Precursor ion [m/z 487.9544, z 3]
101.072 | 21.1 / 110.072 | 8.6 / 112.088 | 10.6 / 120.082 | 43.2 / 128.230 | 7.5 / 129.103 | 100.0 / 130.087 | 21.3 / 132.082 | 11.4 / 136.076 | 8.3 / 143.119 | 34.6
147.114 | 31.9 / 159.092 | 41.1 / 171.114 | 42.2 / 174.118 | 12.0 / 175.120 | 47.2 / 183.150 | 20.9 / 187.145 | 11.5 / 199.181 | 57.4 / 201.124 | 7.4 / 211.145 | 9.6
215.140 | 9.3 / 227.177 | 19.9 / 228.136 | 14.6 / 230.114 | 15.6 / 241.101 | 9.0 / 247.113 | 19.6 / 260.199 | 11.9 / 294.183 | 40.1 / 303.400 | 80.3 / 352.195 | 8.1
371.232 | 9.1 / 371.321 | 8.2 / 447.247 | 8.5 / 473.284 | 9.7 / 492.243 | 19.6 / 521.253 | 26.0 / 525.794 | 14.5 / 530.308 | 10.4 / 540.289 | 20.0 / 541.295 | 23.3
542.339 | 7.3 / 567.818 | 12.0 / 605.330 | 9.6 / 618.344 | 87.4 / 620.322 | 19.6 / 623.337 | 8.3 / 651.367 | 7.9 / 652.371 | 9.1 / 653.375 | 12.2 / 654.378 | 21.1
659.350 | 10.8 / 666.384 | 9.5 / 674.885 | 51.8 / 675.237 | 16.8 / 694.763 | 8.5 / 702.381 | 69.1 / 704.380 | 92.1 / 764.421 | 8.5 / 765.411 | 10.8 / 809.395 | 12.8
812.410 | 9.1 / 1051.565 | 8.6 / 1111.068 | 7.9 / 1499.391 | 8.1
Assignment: ILTQIIVEQLNR and a sodium ion in place of a proton (+21.982 Da), position not fixed by the fragments 70%; ILGQIPYRM[Oxidation]ARK 10%
The evidence is split between these peptides.
Measured neutral mass: 1460.841 Da
Assignments (first sequence): 175.120 [y_1], 530.308 [y_4], 447.247 [y_7++], 567.818 [y_9++], 618.344 [y_10++], 674.885 [y_11++], 227.177 [b_2], 199.181 [a_2], 492.243 [int IVE[Cation:Na]Q], 101.072 [imm(Q)], 112.088 [imm(R-NH3)]

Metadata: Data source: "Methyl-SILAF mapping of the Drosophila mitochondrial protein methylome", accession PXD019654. Derived from Drosophila melanogaster. Proteins were proteolysed with trypsin. Fragmentation | HCD.